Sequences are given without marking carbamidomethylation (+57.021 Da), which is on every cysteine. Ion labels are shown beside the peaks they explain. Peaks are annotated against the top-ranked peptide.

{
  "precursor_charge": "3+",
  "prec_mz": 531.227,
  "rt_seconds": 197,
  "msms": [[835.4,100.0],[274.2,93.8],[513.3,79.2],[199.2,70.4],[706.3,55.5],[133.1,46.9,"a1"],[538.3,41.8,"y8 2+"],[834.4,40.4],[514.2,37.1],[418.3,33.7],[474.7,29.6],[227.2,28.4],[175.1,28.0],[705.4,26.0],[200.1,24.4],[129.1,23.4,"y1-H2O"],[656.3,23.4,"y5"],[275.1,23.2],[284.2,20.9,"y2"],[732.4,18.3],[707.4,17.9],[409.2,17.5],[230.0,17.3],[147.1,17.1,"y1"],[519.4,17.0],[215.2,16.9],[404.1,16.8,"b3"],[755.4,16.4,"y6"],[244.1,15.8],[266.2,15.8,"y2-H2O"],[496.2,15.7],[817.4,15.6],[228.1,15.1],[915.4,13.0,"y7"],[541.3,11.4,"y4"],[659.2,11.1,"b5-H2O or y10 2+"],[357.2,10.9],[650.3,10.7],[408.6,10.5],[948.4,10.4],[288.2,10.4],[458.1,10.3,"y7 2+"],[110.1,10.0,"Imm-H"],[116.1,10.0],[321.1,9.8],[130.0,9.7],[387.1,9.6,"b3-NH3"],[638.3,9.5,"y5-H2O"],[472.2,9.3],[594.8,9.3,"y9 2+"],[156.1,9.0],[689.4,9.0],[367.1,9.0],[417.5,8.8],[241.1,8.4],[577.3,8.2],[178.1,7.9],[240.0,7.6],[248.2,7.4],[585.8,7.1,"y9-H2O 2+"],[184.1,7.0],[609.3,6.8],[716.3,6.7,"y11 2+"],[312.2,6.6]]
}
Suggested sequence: CNEICCVDKEHK
Assignment confidence: very strong, 99%
Formula: C62H102N20O23S3
Intensity explained: 24%
Bond coverage: 9 of 11
Measured neutral mass: 1590.659 Da

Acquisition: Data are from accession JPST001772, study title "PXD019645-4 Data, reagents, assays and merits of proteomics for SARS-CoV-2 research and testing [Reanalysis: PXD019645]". Digestion of the proteins employed trypsin. Spectra from Orbitrap Fusion Lumos. Low-resolution MS/MS; allow 0.5 m/z on fragment masses.